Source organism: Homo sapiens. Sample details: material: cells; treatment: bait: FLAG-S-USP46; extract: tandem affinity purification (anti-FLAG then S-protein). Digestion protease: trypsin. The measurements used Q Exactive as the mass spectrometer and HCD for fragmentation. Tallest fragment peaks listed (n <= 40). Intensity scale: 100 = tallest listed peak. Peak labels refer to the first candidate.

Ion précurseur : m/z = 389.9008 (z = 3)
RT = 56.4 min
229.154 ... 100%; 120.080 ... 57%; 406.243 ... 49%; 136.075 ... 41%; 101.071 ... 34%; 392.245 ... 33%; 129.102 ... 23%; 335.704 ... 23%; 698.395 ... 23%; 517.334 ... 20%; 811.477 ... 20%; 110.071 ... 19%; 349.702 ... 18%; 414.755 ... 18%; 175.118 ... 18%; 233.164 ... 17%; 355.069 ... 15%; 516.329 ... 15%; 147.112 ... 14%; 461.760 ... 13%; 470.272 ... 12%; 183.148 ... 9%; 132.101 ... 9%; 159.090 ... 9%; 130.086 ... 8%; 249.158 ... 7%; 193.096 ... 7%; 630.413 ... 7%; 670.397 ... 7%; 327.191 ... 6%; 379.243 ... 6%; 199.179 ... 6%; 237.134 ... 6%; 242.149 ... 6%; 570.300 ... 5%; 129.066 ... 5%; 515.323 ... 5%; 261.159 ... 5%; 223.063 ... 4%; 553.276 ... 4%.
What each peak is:
Q immonium 101.071
H immonium 110.071
y1 132.101
Y immonium 136.075
y2 229.154
HV internal 237.134
LQ internal 242.149
b6^2 349.702
b3 379.243
b7^2 406.243
b8-NH3^2 461.760
b8^2 470.272
a6 670.397
b6 698.395
b7 811.477
Leading candidate: KLHVGYLQPL (0.99)
Modified residues: none
Matched intensity: 52%
Source protein: Sodium/potassium-transporting ATPase subunit beta-3 (ATP1B3, P54709)
Residues: 221-230
Measured neutral mass: 1166.681 Da
Peptide ends: one end was not made by the enzyme
Stretches of unproven order: K1-H3, V4-Y6